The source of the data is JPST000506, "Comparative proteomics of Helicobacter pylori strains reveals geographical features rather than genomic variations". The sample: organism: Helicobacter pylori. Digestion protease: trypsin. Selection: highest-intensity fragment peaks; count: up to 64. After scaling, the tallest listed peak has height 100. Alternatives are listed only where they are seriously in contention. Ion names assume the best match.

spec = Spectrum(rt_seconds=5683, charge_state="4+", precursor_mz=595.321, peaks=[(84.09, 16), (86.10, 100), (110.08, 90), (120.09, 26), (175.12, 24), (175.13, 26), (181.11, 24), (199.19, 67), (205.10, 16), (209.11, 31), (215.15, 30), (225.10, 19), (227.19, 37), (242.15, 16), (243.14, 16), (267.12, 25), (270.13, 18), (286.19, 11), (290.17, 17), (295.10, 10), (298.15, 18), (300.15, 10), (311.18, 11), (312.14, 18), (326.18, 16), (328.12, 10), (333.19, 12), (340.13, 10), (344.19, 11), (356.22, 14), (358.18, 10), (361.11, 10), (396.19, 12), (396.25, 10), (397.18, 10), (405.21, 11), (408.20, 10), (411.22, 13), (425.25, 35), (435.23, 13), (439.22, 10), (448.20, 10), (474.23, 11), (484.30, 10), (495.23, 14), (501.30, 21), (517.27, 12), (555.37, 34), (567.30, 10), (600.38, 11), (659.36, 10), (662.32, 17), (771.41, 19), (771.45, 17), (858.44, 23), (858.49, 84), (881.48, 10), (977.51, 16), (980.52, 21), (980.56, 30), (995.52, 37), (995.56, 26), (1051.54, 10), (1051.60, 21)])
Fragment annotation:
175.12: y1
199.19: a2
344.19: int. TEL
356.22: int. LLE
484.30: y4-NH3
501.30: y4
600.38: y5
771.45: y7
858.49: y8
977.51: y9-H2O
995.56: y9
Best hit: ILLENNTELETIHSGNVNLVR
Confidence: highly likely
Modified residues: none
Elemental formula: C102H172N30O35
Theoretical neutral mass: 2377.2601 Da
Bonds covered: 6 of 20
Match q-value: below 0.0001
Protein's organism: Helicobacter pylori
Measured neutral mass: 2377.255 Da
Residues the ladder does not order: I1-I12, G15-N16, N18-V20